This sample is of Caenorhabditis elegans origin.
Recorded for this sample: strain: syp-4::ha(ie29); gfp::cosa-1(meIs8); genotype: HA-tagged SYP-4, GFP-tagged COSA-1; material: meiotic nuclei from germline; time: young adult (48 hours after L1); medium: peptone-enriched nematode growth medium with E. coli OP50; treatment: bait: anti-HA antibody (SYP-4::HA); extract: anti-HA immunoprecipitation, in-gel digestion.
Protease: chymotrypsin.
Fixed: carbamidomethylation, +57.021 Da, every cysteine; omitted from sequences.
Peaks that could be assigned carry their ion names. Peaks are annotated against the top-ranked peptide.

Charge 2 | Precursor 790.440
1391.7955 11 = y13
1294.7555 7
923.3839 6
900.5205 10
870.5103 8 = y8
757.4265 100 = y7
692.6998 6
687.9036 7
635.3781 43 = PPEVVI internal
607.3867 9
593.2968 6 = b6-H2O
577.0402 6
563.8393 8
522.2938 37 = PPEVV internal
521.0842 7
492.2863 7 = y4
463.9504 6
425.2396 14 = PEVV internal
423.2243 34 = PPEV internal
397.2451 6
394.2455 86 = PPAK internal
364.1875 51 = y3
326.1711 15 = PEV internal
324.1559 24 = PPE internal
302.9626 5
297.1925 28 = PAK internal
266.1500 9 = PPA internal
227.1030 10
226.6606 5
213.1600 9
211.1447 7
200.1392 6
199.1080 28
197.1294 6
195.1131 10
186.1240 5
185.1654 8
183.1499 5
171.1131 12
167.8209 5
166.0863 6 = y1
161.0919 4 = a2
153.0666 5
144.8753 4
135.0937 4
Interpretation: TSPPEVVIPPAKPTF
Estimated probability: 0.70
Alternative assignments: PPEVVIPPAKPTFST (0.30)
More than one sequence is compatible with the scan.